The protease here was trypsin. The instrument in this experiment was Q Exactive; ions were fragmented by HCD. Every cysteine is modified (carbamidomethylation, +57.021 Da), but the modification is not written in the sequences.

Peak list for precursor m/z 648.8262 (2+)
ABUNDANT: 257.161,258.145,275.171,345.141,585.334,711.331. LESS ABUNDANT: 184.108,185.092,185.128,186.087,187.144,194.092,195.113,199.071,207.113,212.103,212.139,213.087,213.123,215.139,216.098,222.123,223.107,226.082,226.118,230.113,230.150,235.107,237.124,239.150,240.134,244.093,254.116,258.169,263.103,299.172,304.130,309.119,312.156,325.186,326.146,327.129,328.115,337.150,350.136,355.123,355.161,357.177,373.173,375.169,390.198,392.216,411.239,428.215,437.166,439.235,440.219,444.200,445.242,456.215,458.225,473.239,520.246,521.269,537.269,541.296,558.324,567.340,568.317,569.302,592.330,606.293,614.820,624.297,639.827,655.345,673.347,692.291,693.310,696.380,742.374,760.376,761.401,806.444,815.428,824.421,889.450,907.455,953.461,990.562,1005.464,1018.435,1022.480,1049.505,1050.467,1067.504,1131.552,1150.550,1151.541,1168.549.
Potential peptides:
  KTNELSSFDQK [0.99]
Mods: none | Precursor mass error: +1.6 ppm | Backbone bonds with an ion: 10 of 10 | Neutral mass: 1295.638 Da | Order not fixed by the main ion series: none
Fragment assignments: 207.113 = internal SF-28, 212.139 = b2-18, 213.123 = b2-17, 216.098 = internal TN, 226.082 = internal NE-18, 230.150 = b2, 235.107 = internal SF, 244.093 = internal NE, 257.161 = y2-18, 258.145 = y2-17, 263.103 = internal FD, 275.171 = y2, 327.129 = internal TNE-18, 345.141 = internal TNE, 350.136 = internal SFD, 357.177 = internal NEL, 373.173 = y3-17, 390.198 = y3, 437.166 = internal SSFD, 445.242 = a4, 456.215 = b4-17, 458.225 = internal TNEL, 473.239 = b4, 520.246 = y4-17, 537.269 = y4, 568.317 = b5-18, 569.302 = b5-17, 606.293 = y5-18, 624.297 = y5, 639.827 = precursor-18^2, 655.345 = b6-18, 673.347 = b6, 693.310 = y6-18, 711.331 = y6, 742.374 = b7-18, 760.376 = b7, 824.421 = y7, 889.450 = b8-18, 907.455 = b8, 953.461 = y8, 1005.464 = b9-17, 1022.480 = b9, 1049.505 = y9-18, 1050.467 = y9-17, 1067.504 = y9, 1150.550 = b10, 1151.541 = y10-17, 1168.549 = y10